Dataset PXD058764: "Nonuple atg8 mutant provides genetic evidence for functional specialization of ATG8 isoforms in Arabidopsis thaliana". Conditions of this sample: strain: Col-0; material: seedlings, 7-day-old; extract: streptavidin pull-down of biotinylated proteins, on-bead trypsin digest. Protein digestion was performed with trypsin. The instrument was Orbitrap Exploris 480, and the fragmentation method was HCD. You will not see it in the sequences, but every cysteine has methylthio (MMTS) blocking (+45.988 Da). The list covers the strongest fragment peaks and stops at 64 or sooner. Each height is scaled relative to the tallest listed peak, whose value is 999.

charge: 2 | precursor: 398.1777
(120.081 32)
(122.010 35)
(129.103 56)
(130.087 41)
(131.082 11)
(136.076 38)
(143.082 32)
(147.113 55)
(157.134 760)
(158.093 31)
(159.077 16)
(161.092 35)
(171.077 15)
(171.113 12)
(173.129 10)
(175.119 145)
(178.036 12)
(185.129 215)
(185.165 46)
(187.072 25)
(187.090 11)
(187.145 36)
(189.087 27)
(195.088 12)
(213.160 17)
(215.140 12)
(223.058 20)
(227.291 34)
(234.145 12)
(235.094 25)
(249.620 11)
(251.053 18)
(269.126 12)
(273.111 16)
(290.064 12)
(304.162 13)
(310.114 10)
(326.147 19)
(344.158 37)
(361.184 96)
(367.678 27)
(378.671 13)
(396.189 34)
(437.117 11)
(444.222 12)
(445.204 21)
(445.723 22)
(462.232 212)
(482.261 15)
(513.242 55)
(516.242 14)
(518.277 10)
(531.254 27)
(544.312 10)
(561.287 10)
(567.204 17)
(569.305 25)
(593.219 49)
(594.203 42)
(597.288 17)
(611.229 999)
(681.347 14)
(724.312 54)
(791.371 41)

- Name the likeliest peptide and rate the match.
  ALCTGER
Conf.: firm

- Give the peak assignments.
  y1 175.119; y2 304.162; y3 361.184; y4 462.232; y5 611.229; y6 724.312; b2 185.129; y1-NH3 158.093; y3-NH3 344.158; y4-H2O 444.222; y4-NH3 445.204; y5-H2O 593.219; y5-NH3 594.203; a2 157.134; internal-TG-CO 131.082; internal-TG 159.077; internal-GE 187.072; internal-CT-CO 223.058; internal-CT 251.053; internal-CTGE 437.117

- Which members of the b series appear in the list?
  b2.

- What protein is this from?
  Peptidyl-prolyl cis-trans isomerase CYP19-1 (CYP19-1, Q38900), residues 39 to 45.